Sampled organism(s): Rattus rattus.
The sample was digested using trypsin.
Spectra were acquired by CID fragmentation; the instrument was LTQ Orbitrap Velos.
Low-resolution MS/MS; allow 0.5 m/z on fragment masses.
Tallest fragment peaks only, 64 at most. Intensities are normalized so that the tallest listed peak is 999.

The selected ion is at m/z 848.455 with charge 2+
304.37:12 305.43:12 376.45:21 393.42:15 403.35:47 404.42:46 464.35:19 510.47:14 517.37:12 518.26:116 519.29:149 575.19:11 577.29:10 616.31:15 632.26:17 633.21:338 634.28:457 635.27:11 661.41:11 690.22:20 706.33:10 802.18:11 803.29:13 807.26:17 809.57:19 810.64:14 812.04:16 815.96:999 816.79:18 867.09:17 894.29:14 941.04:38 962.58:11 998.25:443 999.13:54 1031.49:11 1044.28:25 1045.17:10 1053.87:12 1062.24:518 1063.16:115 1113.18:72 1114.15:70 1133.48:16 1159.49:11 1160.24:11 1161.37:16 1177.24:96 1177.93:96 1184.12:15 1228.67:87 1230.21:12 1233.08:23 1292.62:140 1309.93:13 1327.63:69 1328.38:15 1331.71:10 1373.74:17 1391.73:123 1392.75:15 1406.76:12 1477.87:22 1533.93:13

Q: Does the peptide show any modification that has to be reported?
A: Yes, the peptide is modified: an iTRAQ 8-plex tag on the N-terminus and oxidation on M7.

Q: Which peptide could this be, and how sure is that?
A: [iTRAQ8plex]-VDDPAGM[Oxidation]LLAAFR
P(correct): 99%

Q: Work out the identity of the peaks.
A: 376.45 is a1, 519.29 is b2, 634.28 is b3, 635.27 is b3 13C, 690.22 is y6, 1062.24 is y10, 1063.16 is y10 13C, 1177.93 is y11, 1292.62 is y12

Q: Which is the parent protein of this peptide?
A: TAP binding protein (Tapbp, A0ABK0LGP5, Rattus norvegicus), residues 120 to 132.